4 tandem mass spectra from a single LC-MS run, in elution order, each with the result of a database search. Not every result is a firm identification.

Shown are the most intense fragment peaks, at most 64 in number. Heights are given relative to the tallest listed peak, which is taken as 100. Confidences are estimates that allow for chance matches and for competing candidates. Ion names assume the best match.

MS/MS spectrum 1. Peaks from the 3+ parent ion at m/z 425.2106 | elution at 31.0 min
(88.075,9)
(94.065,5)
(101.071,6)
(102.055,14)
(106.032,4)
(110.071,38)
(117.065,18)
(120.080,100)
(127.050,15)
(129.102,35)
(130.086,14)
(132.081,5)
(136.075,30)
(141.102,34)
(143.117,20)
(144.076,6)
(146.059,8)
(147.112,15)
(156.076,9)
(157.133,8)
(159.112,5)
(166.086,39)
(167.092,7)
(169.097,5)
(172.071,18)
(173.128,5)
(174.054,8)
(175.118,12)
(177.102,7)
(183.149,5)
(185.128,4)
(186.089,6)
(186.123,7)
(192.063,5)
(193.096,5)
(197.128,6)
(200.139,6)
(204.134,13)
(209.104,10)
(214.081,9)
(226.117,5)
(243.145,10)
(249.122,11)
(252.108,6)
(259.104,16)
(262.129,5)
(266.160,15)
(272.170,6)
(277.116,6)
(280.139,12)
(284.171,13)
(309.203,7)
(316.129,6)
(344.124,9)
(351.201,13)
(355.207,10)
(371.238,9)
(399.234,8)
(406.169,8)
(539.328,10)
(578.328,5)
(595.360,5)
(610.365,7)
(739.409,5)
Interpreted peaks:
Imm-E: 102.06
Imm-H: 110.07
a1: 117.07
Imm-F: 120.08
y1-H2O: 129.10
y1-NH3: 130.09
y1: 147.11
b2: 259.10
y2-H2O: 266.16
AAH internal: 280.14
y2: 284.17
y3: 355.21
b3: 406.17
y5: 539.33
y6: 610.37
y7: 739.41
Possible sequences:
#1 [+57.0215]-SNFEEALAAHK (likely)

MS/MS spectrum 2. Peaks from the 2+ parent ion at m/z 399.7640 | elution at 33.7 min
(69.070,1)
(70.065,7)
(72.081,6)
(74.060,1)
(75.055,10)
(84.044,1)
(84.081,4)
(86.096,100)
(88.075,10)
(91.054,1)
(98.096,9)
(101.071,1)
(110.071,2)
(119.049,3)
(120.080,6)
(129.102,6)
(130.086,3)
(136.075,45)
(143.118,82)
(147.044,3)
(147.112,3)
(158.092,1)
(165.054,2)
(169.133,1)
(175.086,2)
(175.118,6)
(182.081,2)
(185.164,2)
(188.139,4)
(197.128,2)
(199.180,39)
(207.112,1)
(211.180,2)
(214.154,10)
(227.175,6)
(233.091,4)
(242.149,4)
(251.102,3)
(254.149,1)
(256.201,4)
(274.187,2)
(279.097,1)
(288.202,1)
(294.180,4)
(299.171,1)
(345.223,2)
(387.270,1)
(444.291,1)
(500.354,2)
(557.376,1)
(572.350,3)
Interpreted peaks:
Imm-V: 72.08
Imm-L/I: 86.10
a1: 143.12
y1-NH3: 158.09
y1: 175.12
a2: 214.15
b2: 242.15
y3: 345.22
y4: 444.29
y5: 557.38
Possible sequences:
#1 [+57.0215]-IAIVLGR (unlikely)
#2 [+57.0215]-LALVLGR (unlikely)

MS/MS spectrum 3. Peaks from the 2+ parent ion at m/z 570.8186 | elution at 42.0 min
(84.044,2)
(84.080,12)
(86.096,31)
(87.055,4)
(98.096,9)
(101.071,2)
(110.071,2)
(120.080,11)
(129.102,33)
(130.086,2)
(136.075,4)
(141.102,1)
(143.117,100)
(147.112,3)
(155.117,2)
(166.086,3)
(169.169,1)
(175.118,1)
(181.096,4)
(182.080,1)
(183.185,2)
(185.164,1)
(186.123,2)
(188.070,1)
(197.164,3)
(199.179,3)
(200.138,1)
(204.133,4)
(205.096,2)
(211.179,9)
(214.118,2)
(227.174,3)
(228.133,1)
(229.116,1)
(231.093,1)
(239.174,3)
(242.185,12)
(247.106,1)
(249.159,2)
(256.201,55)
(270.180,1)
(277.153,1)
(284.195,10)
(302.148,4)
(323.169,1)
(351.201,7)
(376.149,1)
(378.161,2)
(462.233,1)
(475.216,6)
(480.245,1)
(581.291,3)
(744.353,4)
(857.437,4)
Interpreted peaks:
Imm-E-H2O: 84.04
Imm-K-NH3: 84.08
Imm-L/I: 86.10
Imm-F: 120.08
y1-H2O: 129.10
y1-NH3: 130.09
Imm-Y: 136.08
a1: 143.12
y1: 147.11
y2-H2O: 186.12
LI-CO internal: 199.18
y2: 204.13
FG internal: 205.10
LI internal: 227.17
IY-CO internal: 249.16
a2: 256.20
IY internal: 277.15
b2: 284.20
y3: 351.20
TEF internal: 378.16
y4-H2O: 462.23
y4: 480.25
y5: 581.29
y6: 744.35
y7: 857.44
Possible sequences:
#1 [+57.0215]-LLIYTEFGK (likely)

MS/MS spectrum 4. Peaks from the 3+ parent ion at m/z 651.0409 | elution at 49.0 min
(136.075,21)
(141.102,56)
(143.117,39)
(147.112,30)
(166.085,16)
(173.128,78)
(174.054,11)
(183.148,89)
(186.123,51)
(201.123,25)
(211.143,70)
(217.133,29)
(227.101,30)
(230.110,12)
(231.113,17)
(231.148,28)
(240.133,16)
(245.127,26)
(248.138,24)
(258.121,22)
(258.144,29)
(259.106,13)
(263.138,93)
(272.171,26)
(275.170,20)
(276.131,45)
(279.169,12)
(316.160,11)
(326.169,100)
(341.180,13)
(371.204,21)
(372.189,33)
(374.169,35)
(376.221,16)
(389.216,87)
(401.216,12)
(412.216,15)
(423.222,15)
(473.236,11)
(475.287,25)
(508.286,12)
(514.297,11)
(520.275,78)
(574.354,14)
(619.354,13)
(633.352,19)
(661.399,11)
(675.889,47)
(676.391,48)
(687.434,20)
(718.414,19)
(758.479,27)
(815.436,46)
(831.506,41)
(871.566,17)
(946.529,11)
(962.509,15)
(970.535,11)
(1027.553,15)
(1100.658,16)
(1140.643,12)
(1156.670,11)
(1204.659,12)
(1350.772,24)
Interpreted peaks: nothing assigned
Possible sequences: no confident match

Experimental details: Proteins were digested with trypsin. Fragmentation used: HCD.